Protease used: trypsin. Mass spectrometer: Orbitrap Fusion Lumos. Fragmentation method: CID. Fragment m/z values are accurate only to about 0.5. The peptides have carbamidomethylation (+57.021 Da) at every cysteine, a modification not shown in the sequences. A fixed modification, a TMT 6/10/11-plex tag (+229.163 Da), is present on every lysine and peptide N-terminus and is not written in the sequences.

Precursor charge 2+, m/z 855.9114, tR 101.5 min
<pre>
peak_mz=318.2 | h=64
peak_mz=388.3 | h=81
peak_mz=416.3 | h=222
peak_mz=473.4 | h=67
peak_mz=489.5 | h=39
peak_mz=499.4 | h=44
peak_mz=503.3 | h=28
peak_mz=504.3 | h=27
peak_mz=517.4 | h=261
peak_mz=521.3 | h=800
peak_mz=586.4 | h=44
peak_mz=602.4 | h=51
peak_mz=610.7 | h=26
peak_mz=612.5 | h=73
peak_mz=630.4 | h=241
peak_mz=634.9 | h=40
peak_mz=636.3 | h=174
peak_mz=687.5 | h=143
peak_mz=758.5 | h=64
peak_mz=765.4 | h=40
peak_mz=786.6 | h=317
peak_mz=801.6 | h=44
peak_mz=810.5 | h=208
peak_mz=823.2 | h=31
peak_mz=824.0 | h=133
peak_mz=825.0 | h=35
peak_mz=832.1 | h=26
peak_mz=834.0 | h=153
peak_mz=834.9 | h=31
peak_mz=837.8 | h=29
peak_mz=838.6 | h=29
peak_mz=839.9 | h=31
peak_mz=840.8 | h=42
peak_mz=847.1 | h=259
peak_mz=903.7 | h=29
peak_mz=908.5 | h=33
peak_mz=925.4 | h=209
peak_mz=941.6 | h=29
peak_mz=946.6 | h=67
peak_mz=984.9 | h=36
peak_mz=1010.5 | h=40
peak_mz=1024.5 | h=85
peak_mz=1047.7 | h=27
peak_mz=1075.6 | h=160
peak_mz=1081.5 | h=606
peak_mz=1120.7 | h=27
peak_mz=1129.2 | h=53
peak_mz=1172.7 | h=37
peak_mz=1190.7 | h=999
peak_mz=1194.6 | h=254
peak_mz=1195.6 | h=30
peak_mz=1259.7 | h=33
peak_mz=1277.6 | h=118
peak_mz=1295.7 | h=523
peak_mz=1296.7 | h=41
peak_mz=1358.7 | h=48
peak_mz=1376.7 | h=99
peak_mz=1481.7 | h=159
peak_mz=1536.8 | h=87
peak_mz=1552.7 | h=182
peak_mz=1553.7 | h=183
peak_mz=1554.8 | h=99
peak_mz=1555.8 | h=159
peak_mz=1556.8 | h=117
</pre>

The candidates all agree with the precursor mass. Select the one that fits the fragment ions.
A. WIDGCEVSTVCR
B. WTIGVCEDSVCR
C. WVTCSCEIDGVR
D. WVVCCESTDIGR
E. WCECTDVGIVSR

Final answer: B, WTIGVCEDSVCR.

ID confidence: secure
Assigned peaks: 1190.7: b8 | 521.3: y4 | 1081.5: y9 | 1295.7: y11 | 786.6: b5 | 517.4: b2 | 847.1: precursor-H2O^2 | 1194.6: y10 | 630.4: b3 | 416.3: b1 | 925.4: y7 | 636.3: y5 | 1075.6: b7 | 687.5: b4 | 1277.6: b9 | 1376.7: b10 | 1536.8: b11 | 1024.5: y8 | 388.3: a1 | 612.5: b3-H2O | 946.6: b6 | 758.5: a5 | 318.2: y2-NH3 | 602.4: a3 | 1358.7: b10-H2O | 499.4: b2-H2O | 1296.7: y11 13C | 765.4: y6 | 489.5: a2 | 1172.7: b8-H2O | 1259.7: b9-H2O | 1195.6: y10 13C | 503.3: y4-H2O | 1047.7: a7